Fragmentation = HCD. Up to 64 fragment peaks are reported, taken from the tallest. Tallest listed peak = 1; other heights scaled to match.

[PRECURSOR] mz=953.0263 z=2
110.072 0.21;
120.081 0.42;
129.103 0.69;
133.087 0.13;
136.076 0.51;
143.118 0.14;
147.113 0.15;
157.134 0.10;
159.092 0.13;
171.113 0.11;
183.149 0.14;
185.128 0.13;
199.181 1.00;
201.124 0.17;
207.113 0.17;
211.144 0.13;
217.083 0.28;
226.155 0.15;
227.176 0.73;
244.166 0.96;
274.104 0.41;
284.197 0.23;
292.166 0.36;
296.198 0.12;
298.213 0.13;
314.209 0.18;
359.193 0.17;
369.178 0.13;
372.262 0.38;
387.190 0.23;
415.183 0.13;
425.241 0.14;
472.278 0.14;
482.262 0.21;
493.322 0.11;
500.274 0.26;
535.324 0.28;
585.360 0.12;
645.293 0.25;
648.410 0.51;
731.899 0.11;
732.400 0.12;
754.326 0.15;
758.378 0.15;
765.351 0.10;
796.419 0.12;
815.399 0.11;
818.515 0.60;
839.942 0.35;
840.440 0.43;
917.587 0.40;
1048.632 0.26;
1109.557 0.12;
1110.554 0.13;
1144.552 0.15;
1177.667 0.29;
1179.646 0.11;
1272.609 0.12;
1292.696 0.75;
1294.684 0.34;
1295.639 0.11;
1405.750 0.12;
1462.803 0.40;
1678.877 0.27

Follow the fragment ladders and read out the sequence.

In neutral form, the 2+ precursor at m/z 953.0263 has a mass of 1904.038 Da.

Stepping through the y ions from the C-terminus, beginning from water plus a proton (19.018):
y1 147.113: +128.095 = K
y2 244.166: +97.053 = P
y3 372.262: +128.096 = K
y4 535.324: +163.062 = Y
y5 648.410: +113.086 = L/I
y7 818.515: +170.105 = a gap that may be A + V, or G + L/I (this step gives no order)
y8 917.587: +99.072 = V
y9 1048.632: +131.045 = M
y10 1177.667: +129.035 = E
y11 1292.696: +115.029 = D
y13 1462.803: +170.107 = a gap that may be A + V, or G + L/I (this step gives no order)
y15 1678.877: +216.074 = a gap that may be D + T, or E + S (this step gives no order)
Step from the last y ion to MH+: 226.17 = possibly L/I + L/I

b ions in order from the N-terminus, measured from a proton (1.007):
b2 227.176: +226.169 = possibly L/I + L/I
b3 314.209: +87.033 = S
b? 500.274: +186.065 = a gap that may be W, or A + D, or E + G (this step gives no order)
b? 1144.552: +644.278 = a gap (residues unknown)

b 314.209 plus y 1462.803 differs from the neutral mass plus two protons by 129.04 = E
b 500.274 plus y 1462.803 differs from the neutral mass plus two protons by 57.02 = G
b 500.274 plus y 1292.696 differs from the neutral mass plus two protons by 113.08 = L/I
b 1144.552 plus y 818.515 differs from the neutral mass plus two protons by 57.01 = G
b 1144.552 plus y 648.410 differs from the neutral mass plus two protons by 113.09 = L/I

Result: <gap 226.169>SEGLDEMVGLLYKPK, incomplete where a mass is shown. Each L may be isoleucine.

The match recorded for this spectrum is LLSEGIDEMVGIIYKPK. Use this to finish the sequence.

226.169 = LL (calculated 226.168)
Whole peptide: calculated 1904.033 Da, measured 1904.038.

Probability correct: 99%
Assignments:
ion	m/z
y1	147.113
y2	244.166
y3	372.262
y4	535.324
y5	648.410
y7	818.515
y8	917.587
y9	1048.632
y10	1177.667
y11	1292.696
y13	1462.803
y13 2+	731.899
y14 2+	796.419
y15	1678.877
y15 2+	839.942
b2	227.176
b3	314.209
b5	500.274
b11	1144.552
y1-H2O	129.103
y2-H2O	226.155
b3-H2O	296.198
b4-H2O	425.241
b5-H2O	482.262
a2	199.181
a5	472.278
internal-GI-CO	143.118
internal-GI	171.113
internal-LS	201.124
internal-SE	217.083
internal-SEG	274.104
internal-GII	284.197
internal-YK	292.166
internal-LSEG	387.190
internal-EGID	415.183
Y immonium	136.076
y13 2+ 13C	732.400
y15 2+ 13C	840.440